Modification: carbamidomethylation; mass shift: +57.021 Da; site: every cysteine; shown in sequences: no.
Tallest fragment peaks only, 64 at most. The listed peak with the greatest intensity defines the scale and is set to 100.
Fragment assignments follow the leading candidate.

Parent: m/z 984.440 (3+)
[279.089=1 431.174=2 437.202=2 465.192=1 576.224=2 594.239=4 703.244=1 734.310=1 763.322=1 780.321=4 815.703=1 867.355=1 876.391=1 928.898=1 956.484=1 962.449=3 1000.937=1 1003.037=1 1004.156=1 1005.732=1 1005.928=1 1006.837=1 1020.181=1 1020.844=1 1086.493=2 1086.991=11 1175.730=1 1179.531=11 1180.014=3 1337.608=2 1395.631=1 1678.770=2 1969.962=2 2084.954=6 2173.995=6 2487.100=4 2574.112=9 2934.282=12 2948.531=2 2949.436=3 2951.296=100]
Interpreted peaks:
1678.770 → y14
2084.954 → y18
1086.493 → y19++ +S
1179.531 → y20++ +W
2487.100 → y21 +E
2574.112 → y22 +S
465.192 → b4
594.239 → b5 +E
780.321 → b6 +W
867.355 → b7 +S
576.224 → b5-H2O
437.202 → a4
2951.296 → parent
431.174 → internal-DVSE
Possible sequences:
- YDVSEWSYTAAGNYKFNDNMASYVR 0.90
PTMs: none; Elemental formula: C132H183N33O43S; Theoretical neutral mass: 2950.2868 Da; Source protein: Outer membrane receptor proteins, mostly Fe transport (SAMN05444388_101690, A0A1M5H4G5); Location: 624-648; Organism: Flavobacterium johnsoniae; Neutral mass: 2950.298 Da; Residues whose order the peaks leave open: Y1-V3, Y8-A11, G12-R25

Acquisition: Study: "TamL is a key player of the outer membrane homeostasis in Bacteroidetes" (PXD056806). The origin of the sample is Flavobacterium johnsoniae. Recorded for this sample: medium: CYE medium. Proteins were subjected to digestion with trypsin. Instrument used: timsTOF Pro.